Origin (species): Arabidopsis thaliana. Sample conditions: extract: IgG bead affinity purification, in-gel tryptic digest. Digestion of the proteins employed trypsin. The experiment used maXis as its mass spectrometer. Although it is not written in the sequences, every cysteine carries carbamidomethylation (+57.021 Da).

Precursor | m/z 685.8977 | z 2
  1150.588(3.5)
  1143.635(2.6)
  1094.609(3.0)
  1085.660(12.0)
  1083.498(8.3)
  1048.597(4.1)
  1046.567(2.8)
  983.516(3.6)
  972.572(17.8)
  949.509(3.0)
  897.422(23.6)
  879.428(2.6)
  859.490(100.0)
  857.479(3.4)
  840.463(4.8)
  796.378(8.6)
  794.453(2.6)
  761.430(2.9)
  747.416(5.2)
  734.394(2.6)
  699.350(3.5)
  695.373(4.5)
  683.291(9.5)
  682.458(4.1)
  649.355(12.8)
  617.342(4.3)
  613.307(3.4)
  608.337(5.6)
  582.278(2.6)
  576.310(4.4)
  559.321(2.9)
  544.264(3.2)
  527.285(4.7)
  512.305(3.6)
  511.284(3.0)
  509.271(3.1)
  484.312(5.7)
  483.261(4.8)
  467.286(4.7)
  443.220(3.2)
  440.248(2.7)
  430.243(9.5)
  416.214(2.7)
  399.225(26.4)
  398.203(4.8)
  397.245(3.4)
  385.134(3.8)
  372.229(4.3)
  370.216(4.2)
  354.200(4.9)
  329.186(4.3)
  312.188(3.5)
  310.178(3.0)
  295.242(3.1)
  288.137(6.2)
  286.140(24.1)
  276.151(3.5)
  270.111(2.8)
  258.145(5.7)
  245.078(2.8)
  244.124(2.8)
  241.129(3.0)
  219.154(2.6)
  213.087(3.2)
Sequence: DGILLPITQSVSK
Estimated probability: 90%
Competing matches: none
Calculated monoisotopic mass: 1369.7817 Da | Bond coverage: 4 of 12
Marked peaks:
  1150.588(3.5) = none
  1143.635(2.6) = none
  1094.609(3.0) = none
  1085.660(12.0) = y10
  1083.498(8.3) = none
  1048.597(4.1) = none
  1046.567(2.8) = none
  983.516(3.6) = none
  972.572(17.8) = y9
  949.509(3.0) = none
  897.422(23.6) = none
  879.428(2.6) = none
  859.490(100.0) = y8
  857.479(3.4) = none
  840.463(4.8) = none
  796.378(8.6) = none
  794.453(2.6) = none
  761.430(2.9) = none
  747.416(5.2) = none
  734.394(2.6) = none
  699.350(3.5) = none
  695.373(4.5) = none
  683.291(9.5) = none
  682.458(4.1) = none
  649.355(12.8) = y6
  617.342(4.3) = none
  613.307(3.4) = none
  608.337(5.6) = none
  582.278(2.6) = none
  576.310(4.4) = none
  559.321(2.9) = none
  544.264(3.2) = none
  527.285(4.7) = int PITQS
  512.305(3.6) = b5
  511.284(3.0) = none
  509.271(3.1) = none
  484.312(5.7) = a5
  483.261(4.8) = none
  467.286(4.7) = none
  443.220(3.2) = none
  440.248(2.7) = int PITQ
  430.243(9.5) = y8(2+)
  416.214(2.7) = int TQSV
  399.225(26.4) = b4
  398.203(4.8) = none
  397.245(3.4) = none
  385.134(3.8) = none
  372.229(4.3) = none
  370.216(4.2) = none
  354.200(4.9) = none
  329.186(4.3) = none
  312.188(3.5) = none
  310.178(3.0) = none
  295.242(3.1) = none
  288.137(6.2) = none
  286.140(24.1) = b3
  276.151(3.5) = none
  270.111(2.8) = none
  258.145(5.7) = a3
  245.078(2.8) = none
  244.124(2.8) = none
  241.129(3.0) = none
  219.154(2.6) = none
  213.087(3.2) = none